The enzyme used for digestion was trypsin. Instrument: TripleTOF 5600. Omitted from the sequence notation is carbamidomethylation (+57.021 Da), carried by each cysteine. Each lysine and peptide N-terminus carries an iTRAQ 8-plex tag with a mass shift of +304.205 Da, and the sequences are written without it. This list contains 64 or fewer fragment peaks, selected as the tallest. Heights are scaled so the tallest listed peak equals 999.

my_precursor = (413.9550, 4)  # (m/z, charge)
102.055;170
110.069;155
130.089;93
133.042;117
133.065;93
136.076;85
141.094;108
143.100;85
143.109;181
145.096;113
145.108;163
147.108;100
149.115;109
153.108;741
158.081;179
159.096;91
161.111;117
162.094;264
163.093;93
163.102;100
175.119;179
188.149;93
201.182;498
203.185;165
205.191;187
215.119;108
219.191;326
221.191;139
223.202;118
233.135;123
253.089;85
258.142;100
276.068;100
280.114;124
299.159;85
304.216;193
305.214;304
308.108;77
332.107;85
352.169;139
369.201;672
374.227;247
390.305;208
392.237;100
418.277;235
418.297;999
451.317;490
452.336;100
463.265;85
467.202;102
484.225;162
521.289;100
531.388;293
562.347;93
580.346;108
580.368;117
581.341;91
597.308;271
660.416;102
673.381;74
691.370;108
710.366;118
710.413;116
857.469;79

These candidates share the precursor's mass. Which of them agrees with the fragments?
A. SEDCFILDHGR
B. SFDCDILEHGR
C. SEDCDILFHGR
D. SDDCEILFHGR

A: SEDCFILDHGR.

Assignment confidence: almost certain, 99%
Ion assignments:
  102.055 E immonium
  110.069 H immonium
  133.042 C(cam) immonium
  175.119 y1
  299.159 y5 2+
  305.214 tag ion
  352.169 y3-NH3
  369.201 y3
  392.237 b1
  467.202 y4-NH3
  484.225 y4
  521.289 b2
  597.308 y5
  857.469 y7